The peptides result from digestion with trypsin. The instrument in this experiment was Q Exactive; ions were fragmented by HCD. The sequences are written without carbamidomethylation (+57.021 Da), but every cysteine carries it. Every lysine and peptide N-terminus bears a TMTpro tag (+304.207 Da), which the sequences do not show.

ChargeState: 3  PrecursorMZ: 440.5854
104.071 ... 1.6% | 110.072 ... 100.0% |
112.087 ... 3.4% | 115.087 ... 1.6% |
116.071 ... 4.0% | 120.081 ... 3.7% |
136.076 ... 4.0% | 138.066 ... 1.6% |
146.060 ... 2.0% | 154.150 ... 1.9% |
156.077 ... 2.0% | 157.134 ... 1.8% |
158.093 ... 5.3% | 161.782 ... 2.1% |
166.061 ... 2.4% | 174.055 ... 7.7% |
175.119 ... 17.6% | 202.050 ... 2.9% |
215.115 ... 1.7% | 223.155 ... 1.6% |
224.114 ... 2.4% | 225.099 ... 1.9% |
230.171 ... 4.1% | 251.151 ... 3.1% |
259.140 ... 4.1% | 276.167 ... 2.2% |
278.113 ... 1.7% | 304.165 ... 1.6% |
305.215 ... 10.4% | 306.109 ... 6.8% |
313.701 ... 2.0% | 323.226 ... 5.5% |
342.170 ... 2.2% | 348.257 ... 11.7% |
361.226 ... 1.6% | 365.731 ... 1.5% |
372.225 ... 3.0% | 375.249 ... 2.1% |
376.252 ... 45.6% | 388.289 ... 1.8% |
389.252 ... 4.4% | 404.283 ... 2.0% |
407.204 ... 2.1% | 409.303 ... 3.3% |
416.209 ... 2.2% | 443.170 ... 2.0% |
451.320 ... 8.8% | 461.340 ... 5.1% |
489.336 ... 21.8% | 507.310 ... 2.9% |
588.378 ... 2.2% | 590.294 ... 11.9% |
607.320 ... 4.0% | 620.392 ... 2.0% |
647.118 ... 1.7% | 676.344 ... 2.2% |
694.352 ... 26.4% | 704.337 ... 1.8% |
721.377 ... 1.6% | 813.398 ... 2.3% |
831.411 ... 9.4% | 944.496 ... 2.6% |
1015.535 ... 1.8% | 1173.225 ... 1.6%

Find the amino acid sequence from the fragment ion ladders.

With m/z 440.5854 and charge 3+, the precursor has a neutral mass of 1318.734 Da.

y ions read from the C-terminal end; the starting point is water plus a proton (19.018):
y1 175.119: +156.101 = R
y2 276.167: +101.048 = T
y3 389.252: +113.085 = L/I
y ion 607.320: +218.068 = possibly A + M(+15.99), or M + S (order not shown)
y ion 694.352: +87.032 = S
y ion 831.411: +137.059 = H
y ion 944.496: +113.085 = L/I
End of the y ladder to MH+: 375.25 = A with the terminal +304.21

b ions in order from the N-terminus, measured from a proton (1.007):
b1 376.252: +375.245 = A with the terminal +304.21
b2 489.336: +113.084 = L/I

Sequence with mass gaps: ALHS<gap 218.068>LTR. L is written for L/I.

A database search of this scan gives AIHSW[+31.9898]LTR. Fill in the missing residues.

W[+31.9898] accounts for the 218.068 gap (calc. 218.069).
Calculated mass 1318.732 Da; observed 1318.734 Da.

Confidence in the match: 90%
Peak assignments:
  175.119 y1
  276.167 y2
  389.252 y3
  607.320 y4
  304.165 y4++
  694.352 y5
  831.411 y6
  416.209 y6++
  944.496 y7
  376.252 b1
  489.336 b2
  313.701 b3++
  158.093 y1-NH3
  259.140 y2-NH3
  372.225 y3-NH3
  590.294 y4-NH3
  676.344 y5-H2O
  813.398 y6-H2O
  407.204 y6-H2O++
  348.257 a1
  461.340 a2
  223.155 internal IH-CO
  225.099 internal HS
  251.151 internal IH
  278.113 internal SW[+31.9898]-CO
  306.109 internal SW[+31.9898]
  443.170 internal HSW[+31.9898]
  110.072 imm(H)
  112.087 imm(R-NH3)
  305.215 intact tag